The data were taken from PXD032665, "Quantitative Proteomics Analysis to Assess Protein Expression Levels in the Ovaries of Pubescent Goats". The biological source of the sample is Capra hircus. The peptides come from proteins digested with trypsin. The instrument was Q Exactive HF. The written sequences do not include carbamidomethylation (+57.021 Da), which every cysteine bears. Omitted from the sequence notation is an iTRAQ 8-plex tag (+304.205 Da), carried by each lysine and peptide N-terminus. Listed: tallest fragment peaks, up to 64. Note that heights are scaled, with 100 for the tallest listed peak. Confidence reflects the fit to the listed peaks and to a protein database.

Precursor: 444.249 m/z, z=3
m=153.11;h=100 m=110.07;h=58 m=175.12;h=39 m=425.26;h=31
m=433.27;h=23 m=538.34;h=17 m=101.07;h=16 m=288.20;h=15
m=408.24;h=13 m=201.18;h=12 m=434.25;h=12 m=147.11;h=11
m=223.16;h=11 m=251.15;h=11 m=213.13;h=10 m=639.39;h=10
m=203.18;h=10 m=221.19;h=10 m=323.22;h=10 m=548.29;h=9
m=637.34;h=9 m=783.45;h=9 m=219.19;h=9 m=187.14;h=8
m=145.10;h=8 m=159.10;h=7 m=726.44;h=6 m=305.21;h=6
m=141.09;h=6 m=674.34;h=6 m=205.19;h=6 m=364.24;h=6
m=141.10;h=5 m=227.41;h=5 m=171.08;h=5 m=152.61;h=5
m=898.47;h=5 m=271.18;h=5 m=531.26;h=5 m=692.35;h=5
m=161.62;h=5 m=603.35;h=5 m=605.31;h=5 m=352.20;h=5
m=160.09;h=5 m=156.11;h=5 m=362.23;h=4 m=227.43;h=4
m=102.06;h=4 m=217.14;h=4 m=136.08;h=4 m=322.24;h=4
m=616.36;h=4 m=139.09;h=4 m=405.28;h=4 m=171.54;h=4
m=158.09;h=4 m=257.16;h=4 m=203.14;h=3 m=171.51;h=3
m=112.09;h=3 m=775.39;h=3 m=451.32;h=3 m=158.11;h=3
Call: QDGSTIHIR
Certainty: 99%
Formula: C49[13C]7H95N18[15N]O18
Theoretical neutral mass: 1329.7308 Da
Observed mass: 1329.725 Da
Stretches of unproven order: none
Assignments: y1+ (175.12), y2+ (288.20), y3+ (425.26), y3++ (213.13), y4+ (538.34), y5+ (639.39), y6+ (726.44), y7+ (783.45), y8+ (898.47), b1+ (433.27), b2+ (548.29), b3+ (605.31), b4+ (692.35), y1-NH3+ (158.09), y2-NH3+ (271.18), y3-NH3+ (408.24), b2-NH3+ (531.26), b4-H2O+ (674.34), b5-H2O+ (775.39), a1+ (405.28), internal IH-CO (223.16), internal IH (251.15), internal TIH (352.20), immonium Q (101.07), immonium H (110.07), immonium R-NH3 (112.09), intact tag (305.21)